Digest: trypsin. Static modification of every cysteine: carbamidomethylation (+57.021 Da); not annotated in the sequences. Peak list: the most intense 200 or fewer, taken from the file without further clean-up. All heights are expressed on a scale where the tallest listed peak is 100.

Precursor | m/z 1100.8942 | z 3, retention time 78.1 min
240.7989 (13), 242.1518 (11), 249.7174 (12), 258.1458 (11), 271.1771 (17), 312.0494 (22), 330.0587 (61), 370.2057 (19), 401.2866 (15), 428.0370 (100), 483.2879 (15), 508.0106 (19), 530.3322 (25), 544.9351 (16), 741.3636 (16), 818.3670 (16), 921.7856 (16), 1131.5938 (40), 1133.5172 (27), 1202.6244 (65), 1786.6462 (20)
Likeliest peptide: LQQLNCQINLDASASTLEVADQQMVEILR (90%)
Modified residues: only the fixed ones; Formula: C138H234N40O49S2; Precursor error: +3.6 ppm; Measured neutral mass: 3299.661 Da; Order not fixed by the main ion series: L1-Q2, N5-V19, D21-V25, I27-R29
Fragment annotation: 242.1518: b(2); 271.1771: y(2)-NH3; 370.2057: b(3); 401.2866: y(3); 483.2879: b(4); 530.3322: y(4); 1131.5938: y(9); 1202.6244: y(10)